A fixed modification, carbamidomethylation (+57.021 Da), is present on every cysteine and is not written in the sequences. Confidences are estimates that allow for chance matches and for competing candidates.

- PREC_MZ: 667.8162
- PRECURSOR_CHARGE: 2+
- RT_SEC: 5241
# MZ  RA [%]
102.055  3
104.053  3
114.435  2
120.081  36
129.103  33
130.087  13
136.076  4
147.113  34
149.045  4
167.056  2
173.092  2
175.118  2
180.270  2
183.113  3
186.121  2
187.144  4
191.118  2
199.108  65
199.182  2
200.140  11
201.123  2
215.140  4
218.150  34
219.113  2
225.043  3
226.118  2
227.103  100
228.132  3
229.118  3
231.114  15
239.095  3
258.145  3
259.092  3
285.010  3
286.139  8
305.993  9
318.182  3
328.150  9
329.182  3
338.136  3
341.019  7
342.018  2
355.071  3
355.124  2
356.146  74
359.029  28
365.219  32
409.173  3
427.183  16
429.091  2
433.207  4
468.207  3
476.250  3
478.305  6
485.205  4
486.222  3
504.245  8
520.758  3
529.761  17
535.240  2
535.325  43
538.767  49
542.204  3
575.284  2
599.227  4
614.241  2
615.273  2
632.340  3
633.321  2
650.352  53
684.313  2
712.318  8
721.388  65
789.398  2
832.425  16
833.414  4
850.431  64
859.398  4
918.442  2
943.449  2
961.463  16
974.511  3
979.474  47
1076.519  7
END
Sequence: [-17.0265]-QFPEEADGLFAK
Estimated probability: 99%
Could also be: n/a
Mods: cyclisation to pyroglutamate on the N-terminus
Species: Clostridioides difficile
Observed mass: 1333.618 Da
Ion assignments:
- immonium E, 102.055
- immonium F, 120.081
- y1-18, 129.103
- y1-17, 130.087
- y1, 147.113
- internal FA-28, 191.118
- internal PE-28, 199.108
- y2-18, 200.140
- y2-17, 201.123
- y2, 218.150
- internal FA, 219.113
- internal PE, 227.103
- a2, 231.114
- internal EE, 259.092
- internal DGL, 286.139
- internal GLF, 318.182
- internal PEE-18, 338.136
- internal PEE, 356.146
- y3, 365.219
- internal PEEA, 427.183
- internal DGLF, 433.207
- y4, 478.305
- b4, 485.205
- y10-18^2+, 529.761
- y5, 535.325
- y10^2+, 538.767
- internal PEEADG, 599.227
- b5, 614.241
- y6-18, 632.340
- y6-17, 633.321
- y6, 650.352
- y7, 721.388
- y8-18, 832.425
- y8, 850.431
- y9-18, 961.463
- y9, 979.474
- y10, 1076.519

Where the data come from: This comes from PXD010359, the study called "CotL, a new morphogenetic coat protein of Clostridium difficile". This one is from Clostridioides difficile 630. Experimental condition: strain: 630; material: spores; extract: total spore proteins, urea 8 M. Protein cleavage by trypsin. MS instrument: Q Exactive HF | fragmentation: HCD.